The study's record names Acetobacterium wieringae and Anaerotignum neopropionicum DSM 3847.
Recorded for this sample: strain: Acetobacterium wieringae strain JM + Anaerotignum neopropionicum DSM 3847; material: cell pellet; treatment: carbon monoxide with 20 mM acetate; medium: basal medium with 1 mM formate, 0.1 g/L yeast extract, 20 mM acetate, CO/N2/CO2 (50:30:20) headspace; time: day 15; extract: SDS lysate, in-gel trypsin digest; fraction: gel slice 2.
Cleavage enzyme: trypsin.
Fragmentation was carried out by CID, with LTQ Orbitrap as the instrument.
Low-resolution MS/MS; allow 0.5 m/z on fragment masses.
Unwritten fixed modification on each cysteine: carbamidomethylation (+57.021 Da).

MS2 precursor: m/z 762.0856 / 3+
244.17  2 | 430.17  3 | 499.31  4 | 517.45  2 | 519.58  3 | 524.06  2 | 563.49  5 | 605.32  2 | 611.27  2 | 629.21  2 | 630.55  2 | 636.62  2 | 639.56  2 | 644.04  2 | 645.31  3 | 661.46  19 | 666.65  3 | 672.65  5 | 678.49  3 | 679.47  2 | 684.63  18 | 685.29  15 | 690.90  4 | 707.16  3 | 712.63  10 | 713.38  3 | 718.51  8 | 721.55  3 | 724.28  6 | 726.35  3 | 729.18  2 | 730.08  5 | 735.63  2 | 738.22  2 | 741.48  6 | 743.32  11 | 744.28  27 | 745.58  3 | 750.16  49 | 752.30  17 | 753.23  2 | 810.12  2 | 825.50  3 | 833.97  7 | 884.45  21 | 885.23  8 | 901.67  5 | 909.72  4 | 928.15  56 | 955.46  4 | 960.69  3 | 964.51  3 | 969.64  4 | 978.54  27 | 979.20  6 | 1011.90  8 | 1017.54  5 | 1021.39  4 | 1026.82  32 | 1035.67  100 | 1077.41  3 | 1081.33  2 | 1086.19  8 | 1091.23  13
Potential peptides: {"LTNTSTQDTLATKENPIVIPK": "very high"}
PTMs: none | Mass error: +1.2 ppm | Matched intensity: 52% | Backbone bonds with an ion: 11 of 20 | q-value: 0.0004 | Protein match: Elongation factor G (fusA_1, A0A136WF04) | Location: 375-395 | Order taken from the database: Q7-D8, T9-L10, A11-N15, P16-V18, P20-K21
Peak identities: 244.17 y2, 605.32 y11 2+, 712.63 y13 2+, 833.97 y15 2+, 884.45 y16 2+, 928.15 y17 2+, 978.54 y18 2+, 1035.67 y19 2+, 1086.19 y20 2+, 430.17 b4, 517.45 b5, 810.12 b15 2+, 964.51 b18 2+, 1026.82 y19-H2O 2+, 499.31 b5-H2O, 718.51 y20-H2O 3+ or a7, 744.28 b14-H2O 2+ or b14-NH3 2+